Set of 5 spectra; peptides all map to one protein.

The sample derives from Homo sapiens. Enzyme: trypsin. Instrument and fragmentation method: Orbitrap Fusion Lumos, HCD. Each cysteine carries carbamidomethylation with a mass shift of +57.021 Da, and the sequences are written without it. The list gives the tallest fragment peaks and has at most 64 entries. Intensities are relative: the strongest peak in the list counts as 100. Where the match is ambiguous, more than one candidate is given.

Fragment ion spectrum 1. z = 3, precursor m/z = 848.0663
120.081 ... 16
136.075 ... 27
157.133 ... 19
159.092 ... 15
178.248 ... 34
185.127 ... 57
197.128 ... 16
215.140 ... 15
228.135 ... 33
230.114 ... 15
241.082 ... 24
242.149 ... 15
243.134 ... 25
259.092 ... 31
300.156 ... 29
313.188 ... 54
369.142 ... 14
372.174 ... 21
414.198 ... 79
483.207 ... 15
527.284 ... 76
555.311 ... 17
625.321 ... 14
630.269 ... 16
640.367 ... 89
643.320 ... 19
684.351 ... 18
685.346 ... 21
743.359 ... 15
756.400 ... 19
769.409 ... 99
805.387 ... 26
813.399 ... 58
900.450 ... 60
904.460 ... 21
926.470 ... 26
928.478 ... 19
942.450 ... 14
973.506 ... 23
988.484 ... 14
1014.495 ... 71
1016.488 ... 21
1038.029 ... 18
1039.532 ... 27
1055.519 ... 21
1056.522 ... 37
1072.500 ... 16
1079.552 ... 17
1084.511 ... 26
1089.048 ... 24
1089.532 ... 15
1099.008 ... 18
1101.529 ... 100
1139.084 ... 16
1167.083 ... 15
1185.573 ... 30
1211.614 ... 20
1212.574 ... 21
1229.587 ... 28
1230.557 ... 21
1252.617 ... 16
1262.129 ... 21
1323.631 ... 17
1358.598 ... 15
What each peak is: 157.133 a2, 185.127 b2, 215.140 internal-LE-CO, 228.135 internal-LN, 241.082 internal-EE-H2O, 242.149 internal-QL, 243.134 internal-LE, 259.092 internal-EE, 300.156 y2, 313.188 b3, 372.174 internal-LEE, 414.198 y3, 527.284 y4, 555.311 b5, 640.367 y5, 684.351 b6, 769.409 y6, 813.399 b7, 900.450 y7, 926.470 b8, 1014.495 y8, 1055.519 b9, 1084.511 y9-NH3, 1101.529 y9, 1212.574 y10-NH3, 1229.587 y10
Best hit: IAQLEEELEEEQSNMELLNDR[Label:13C(6)15N(4)]
Conf.: 99%

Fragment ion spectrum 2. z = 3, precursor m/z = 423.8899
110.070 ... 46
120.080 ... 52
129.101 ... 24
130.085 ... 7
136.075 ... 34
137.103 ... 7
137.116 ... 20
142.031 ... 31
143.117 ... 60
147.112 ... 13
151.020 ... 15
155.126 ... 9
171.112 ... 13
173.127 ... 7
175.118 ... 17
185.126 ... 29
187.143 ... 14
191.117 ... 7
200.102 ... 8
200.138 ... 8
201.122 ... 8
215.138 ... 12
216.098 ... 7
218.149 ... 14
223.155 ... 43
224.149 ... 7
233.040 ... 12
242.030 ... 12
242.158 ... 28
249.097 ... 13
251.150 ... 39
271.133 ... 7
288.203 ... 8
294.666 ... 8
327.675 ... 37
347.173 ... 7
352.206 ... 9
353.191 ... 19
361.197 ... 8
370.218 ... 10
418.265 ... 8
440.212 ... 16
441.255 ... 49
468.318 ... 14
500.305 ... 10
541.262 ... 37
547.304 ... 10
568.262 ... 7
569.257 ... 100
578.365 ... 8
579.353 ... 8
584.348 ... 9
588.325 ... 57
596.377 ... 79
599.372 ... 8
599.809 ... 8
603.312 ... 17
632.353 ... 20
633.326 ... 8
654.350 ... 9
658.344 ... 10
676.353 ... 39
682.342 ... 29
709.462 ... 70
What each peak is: 120.080 immonium F, 137.116 y1-H2O, 155.126 y1, 224.149 y2-H2O, 242.158 y2, 294.666 y5++, 347.173 internal-FAQ, 352.206 y3-H2O, 353.191 y3-NH3, 370.218 y3, 440.212 b4, 441.255 y4, 541.262 a5, 569.257 b5, 588.325 y5, 599.809 y10++, 682.342 b6
Best hit: ASR[Label:13C(6)15N(4)]DEIFAQSK[Label:13C(6)15N(2)]
Conf.: 99%

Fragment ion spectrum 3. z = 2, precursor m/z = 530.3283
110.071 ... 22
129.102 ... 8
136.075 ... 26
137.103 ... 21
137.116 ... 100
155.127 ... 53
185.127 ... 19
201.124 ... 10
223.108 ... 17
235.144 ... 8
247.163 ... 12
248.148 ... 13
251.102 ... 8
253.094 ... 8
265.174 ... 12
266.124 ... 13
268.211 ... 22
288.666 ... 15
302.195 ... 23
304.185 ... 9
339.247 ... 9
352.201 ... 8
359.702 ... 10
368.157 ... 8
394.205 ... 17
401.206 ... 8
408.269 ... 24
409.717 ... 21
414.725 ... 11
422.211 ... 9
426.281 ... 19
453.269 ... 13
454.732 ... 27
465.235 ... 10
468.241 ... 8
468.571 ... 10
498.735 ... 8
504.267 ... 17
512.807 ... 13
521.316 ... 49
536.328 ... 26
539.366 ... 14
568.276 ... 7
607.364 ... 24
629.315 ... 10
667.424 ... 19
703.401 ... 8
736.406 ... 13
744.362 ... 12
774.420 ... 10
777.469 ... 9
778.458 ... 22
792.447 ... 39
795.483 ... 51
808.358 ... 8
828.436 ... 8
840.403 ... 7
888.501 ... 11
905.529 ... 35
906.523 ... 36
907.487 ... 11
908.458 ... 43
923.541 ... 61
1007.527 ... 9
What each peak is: 137.116 y1-H2O, 155.127 y1, 185.127 internal-AL, 201.124 internal-LS, 247.163 b2-H2O, 248.148 b2-NH3, 265.174 b2, 268.211 y2, 339.247 y3, 352.201 b6-H2O++, 408.269 y4-H2O, 426.281 y4, 453.269 b8++, 504.267 b4-NH3, 539.366 y5, 667.424 y6, 703.401 b6-H2O, 777.469 y7-H2O, 778.458 y7-NH3, 792.447 b7, 795.483 y7, 888.501 b8-NH3, 905.529 b8, 906.523 y8-NH3, 923.541 y8
Best hit: K[Label:13C(6)15N(2)]QQQLSALK[Label:13C(6)15N(2)]
Conf.: 99%

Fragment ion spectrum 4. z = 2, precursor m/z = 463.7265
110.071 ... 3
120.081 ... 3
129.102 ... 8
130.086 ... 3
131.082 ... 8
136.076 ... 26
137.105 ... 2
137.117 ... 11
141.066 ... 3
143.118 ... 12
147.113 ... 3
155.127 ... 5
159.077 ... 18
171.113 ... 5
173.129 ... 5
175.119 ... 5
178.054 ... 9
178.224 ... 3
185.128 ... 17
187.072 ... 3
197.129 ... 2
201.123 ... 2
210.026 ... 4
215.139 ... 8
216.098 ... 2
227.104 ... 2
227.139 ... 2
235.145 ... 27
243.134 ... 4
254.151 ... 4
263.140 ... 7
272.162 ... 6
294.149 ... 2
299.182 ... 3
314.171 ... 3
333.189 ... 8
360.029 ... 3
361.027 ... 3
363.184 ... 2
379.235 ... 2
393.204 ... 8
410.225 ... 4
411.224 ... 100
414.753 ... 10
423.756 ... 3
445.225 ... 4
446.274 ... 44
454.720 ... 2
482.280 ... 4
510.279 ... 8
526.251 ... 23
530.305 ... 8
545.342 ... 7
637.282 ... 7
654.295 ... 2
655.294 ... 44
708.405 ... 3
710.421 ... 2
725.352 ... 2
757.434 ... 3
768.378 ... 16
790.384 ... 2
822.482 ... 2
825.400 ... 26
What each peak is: 131.082 a2, 141.066 b2-H2O, 143.118 internal-GL-CO, 159.077 b2, 171.113 internal-GL, 185.128 y1, 215.139 internal-LE-CO, 227.104 internal-PE, 243.134 internal-LE, 254.151 b3-H2O, 272.162 b3, 314.171 y2, 411.224 y3, 454.720 p-H2O++, 526.251 y4, 637.282 y5-H2O, 655.294 y5, 768.378 y6, 825.400 y7
Best hit: TGLEDPER[Label:13C(6)15N(4)]
Conf.: 99%

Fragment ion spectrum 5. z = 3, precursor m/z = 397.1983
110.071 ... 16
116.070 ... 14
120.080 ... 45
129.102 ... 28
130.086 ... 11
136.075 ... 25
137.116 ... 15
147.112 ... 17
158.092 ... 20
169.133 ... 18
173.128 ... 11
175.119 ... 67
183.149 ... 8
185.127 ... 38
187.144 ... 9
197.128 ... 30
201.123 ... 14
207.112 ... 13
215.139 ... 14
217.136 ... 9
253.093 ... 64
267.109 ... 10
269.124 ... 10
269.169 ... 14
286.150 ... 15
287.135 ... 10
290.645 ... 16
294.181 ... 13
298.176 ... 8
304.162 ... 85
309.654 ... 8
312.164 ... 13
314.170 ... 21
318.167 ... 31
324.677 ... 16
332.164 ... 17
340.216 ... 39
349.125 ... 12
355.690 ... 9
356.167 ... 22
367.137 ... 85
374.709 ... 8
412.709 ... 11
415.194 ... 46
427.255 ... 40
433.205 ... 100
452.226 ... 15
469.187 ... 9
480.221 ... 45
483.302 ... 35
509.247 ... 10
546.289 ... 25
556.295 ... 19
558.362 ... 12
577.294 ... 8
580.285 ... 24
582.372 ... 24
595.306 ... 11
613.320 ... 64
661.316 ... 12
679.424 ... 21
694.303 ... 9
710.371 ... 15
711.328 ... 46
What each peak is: 110.071 immonium H, 185.127 y1, 253.093 b2, 314.170 y2, 349.125 b3-H2O, 355.690 y6++, 367.137 b3, 427.255 y3, 452.226 a4, 480.221 b4, 556.295 y4, 595.306 y5-H2O, 613.320 y5, 710.371 y6
Best hit: DHNIPGELER[Label:13C(6)15N(4)]
Conf.: 99%

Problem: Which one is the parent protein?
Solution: Myosin-10 (MYH10, P35580).